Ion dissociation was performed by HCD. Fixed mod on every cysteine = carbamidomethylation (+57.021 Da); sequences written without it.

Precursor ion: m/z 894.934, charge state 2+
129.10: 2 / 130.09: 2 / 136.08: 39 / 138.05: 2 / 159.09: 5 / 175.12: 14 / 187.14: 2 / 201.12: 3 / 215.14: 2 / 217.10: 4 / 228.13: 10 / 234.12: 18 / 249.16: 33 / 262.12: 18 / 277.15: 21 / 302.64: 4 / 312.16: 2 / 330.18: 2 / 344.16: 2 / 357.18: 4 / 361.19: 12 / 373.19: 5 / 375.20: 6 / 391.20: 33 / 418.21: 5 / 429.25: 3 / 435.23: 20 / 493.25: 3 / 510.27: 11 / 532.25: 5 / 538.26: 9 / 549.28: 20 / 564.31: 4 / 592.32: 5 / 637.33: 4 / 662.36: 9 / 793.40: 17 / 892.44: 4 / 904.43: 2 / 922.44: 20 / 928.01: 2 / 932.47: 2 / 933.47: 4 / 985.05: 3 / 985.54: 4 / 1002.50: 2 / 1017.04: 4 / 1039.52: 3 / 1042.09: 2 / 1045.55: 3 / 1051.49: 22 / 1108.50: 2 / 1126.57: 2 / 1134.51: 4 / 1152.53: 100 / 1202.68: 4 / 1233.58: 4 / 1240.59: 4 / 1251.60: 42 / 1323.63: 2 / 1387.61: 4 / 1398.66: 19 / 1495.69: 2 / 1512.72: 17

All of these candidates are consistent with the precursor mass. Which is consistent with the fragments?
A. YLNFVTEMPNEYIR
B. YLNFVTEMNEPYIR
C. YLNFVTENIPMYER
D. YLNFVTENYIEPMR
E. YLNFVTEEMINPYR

E.

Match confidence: secure, 99%
Explained peaks: y1 at 175.12, y3 at 435.23, y4 at 549.28, y5 at 662.36, y6 at 793.40, y7 at 922.44, y8 at 1051.49, y9 at 1152.53, y10 at 1251.60, y11 at 1398.66, y12 at 1512.72, b2 at 277.15, b3 at 391.20, b4 at 538.26, b5 at 637.33, b10 at 1240.59, y3-17 at 418.21, y4-17 at 532.25, y7-18 at 904.43, y9-18 at 1134.51, y10-18 at 1233.58, y12-17 at 1495.69, b3-18 at 373.19, a2 at 249.16, a4 at 510.27, int. VT at 201.12, int. LN at 228.13, int. NF-28 at 234.12, int. NF at 262.12, int. NFV at 361.19, int. LNF at 375.20, imm. Y at 136.08